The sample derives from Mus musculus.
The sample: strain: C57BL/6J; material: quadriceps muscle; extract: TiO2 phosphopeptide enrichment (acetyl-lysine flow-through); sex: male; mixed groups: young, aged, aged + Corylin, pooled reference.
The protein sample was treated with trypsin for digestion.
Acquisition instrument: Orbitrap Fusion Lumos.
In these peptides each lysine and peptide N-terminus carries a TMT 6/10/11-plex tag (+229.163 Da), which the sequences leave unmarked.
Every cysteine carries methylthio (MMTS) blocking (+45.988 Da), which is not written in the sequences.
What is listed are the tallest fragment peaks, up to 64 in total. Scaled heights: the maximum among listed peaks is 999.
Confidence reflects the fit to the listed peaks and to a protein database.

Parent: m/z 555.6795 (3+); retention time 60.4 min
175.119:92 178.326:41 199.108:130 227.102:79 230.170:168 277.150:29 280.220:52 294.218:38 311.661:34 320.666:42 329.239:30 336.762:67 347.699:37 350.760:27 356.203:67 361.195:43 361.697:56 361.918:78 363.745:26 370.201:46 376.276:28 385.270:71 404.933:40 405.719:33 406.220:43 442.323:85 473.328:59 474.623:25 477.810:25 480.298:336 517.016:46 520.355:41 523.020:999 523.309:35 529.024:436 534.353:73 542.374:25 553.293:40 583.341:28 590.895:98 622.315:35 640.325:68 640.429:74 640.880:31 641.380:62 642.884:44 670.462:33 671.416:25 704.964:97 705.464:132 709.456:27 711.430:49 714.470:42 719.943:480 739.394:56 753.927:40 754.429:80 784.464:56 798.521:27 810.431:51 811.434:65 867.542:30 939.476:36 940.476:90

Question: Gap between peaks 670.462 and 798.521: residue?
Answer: Spacing 128.059 -> glutamine (Q), residue mass 128.059.

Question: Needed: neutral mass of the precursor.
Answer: (m/z − 1.00728) × 3 = 1664.017 Da.

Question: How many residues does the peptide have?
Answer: A total of 10 residues.

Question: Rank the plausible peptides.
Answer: KLS[Phospho]QGILVIR
Confidence: firm

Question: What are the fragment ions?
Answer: 175.119 (y1); 670.462 (y6); 798.521 (y7); 294.218 (b1++); 350.760 (b2++); 583.341 (b6++); 867.542 (y8-H3PO4); 385.270 (b3-H3PO4++); 477.810 (b5-H3PO4++); 534.353 (b6-H3PO4++); 590.895 (b7-H3PO4++); 640.429 (b8-H3PO4++); 523.020 (parent-H3PO4+++); 230.170 (tag ion)